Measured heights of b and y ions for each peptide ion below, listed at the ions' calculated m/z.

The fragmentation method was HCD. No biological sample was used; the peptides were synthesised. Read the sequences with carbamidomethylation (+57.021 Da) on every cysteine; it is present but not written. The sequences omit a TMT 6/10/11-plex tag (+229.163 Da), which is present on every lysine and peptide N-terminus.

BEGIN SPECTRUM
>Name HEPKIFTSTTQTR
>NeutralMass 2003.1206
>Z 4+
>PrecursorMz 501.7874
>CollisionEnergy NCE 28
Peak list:
175.119 -> 3 = y1
184.118 -> 1 = b1^2
248.639 -> 10 = b2^2
253.140 -> 3 = y4^2
276.167 -> 5 = y2
297.166 -> 9 = b3^2
303.664 -> 2 = y5^2
317.532 -> 77 = b4^3
347.180 -> 2 = y6^2
355.227 -> 100 = b5^3
367.229 -> 14 = b1
404.250 -> 19 = b6^3
437.932 -> 12 = b7^3
466.943 -> 4 = b8^3
475.795 -> 63 = b4^2
496.272 -> 18 = b2
505.273 -> 31 = y4
532.337 -> 51 = b5^2
605.871 -> 20 = b6^2
606.321 -> 15 = y5
656.395 -> 8 = b7^2
693.353 -> 30 = y6
699.911 -> 4 = b8^2
706.409 -> 1 = y10^2
754.935 -> 2 = y11^2
794.400 -> 26 = y7
941.469 -> 9 = y8
END SPECTRUM

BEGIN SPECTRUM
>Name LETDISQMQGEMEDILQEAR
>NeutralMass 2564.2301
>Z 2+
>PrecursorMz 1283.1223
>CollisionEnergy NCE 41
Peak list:
175.119 -> 23 = y1
246.156 -> 23 = y2
343.254 -> 32 = b1
375.199 -> 6 = y3
472.297 -> 32 = b2
503.257 -> 7 = y4
573.345 -> 7 = b3
688.371 -> 100 = b4
729.425 -> 45 = y6
801.456 -> 17 = b5
844.452 -> 9 = y7
888.488 -> 13 = b6
973.495 -> 2 = y8
1016.546 -> 13 = b7
1104.535 -> 6 = y9
1147.587 -> 2 = b8
1290.599 -> 3 = y11
END SPECTRUM

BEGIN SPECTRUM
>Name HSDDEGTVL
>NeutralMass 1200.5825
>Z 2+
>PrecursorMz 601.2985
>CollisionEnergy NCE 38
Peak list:
132.102 -> 14 = y1
231.170 -> 34 = y2
342.661 -> 100 = b4^2
367.229 -> 31 = b1
407.182 -> 91 = b5^2
435.693 -> 95 = b6^2
454.261 -> 8 = b2
486.217 -> 13 = b7^2
569.288 -> 40 = b3
684.315 -> 69 = b4
813.358 -> 38 = b5
870.379 -> 59 = b6
971.427 -> 46 = b7
1070.495 -> 3 = b8
END SPECTRUM

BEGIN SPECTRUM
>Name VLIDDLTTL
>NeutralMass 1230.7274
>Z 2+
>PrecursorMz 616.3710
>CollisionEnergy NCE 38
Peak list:
132.102 -> 7 = y1
233.150 -> 27 = y2
329.239 -> 15 = b1
334.197 -> 1 = y3
442.323 -> 28 = b2
555.407 -> 19 = b3
670.434 -> 24 = b4
785.461 -> 100 = b5
898.545 -> 18 = b6
999.592 -> 4 = b7
END SPECTRUM

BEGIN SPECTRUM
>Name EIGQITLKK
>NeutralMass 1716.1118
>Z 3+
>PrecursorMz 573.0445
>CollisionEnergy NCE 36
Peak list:
359.213 -> 100 = b1
376.276 -> 60 = y1
423.812 -> 20 = y3^2
472.297 -> 40 = b2
474.336 -> 40 = y4^2
529.318 -> 20 = b3
530.878 -> 20 = y5^2
623.418 -> 100 = y7^2
657.377 -> 60 = b4
671.429 -> 40 = b8^2
679.960 -> 100 = y8^2
733.534 -> 20 = y2
770.461 -> 40 = b5
846.618 -> 20 = y3
871.509 -> 20 = b6
947.665 -> 40 = y4
END SPECTRUM

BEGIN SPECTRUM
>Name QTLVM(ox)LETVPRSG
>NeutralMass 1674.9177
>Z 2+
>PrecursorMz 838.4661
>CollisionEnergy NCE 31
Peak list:
319.172 -> 4 = y3
358.229 -> 100 = b1
416.225 -> 71 = y4
459.276 -> 59 = b2
515.294 -> 21 = y5
572.361 -> 62 = b3
616.341 -> 80 = y6
671.429 -> 70 = b4
745.384 -> 18 = y7
757.434 -> 20 = b11^2
800.950 -> 13 = b12^2
818.464 -> 23 = b5
858.468 -> 24 = y8
931.548 -> 10 = b6
1005.503 -> 19 = y9
1060.591 -> 20 = b7
1104.572 -> 14 = y10
1161.639 -> 9 = b8
1217.656 -> 9 = y11
1260.707 -> 12 = b9
1318.703 -> 25 = y12
END SPECTRUM

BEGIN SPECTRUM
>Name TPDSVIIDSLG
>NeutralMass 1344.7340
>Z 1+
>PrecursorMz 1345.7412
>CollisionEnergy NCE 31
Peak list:
331.218 -> 63 = b1
543.298 -> 88 = b3
617.350 -> 1 = y6
630.330 -> 43 = b4
729.398 -> 93 = b5
842.482 -> 100 = b6
955.566 -> 47 = b7
1015.531 -> 8 = y10
1070.593 -> 87 = b8
1157.625 -> 29 = b9
1270.709 -> 14 = b10
END SPECTRUM

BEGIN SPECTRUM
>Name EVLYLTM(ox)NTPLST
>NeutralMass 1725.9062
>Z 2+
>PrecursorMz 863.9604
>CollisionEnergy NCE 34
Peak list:
207.098 -> 13 = y2
359.213 -> 19 = b1
417.234 -> 71 = y4
458.281 -> 27 = b2
571.365 -> 73 = b3
734.429 -> 100 = b4
847.513 -> 99 = b5
948.560 -> 54 = b6
1095.596 -> 17 = b7
1209.639 -> 18 = b8
1310.686 -> 26 = b9
END SPECTRUM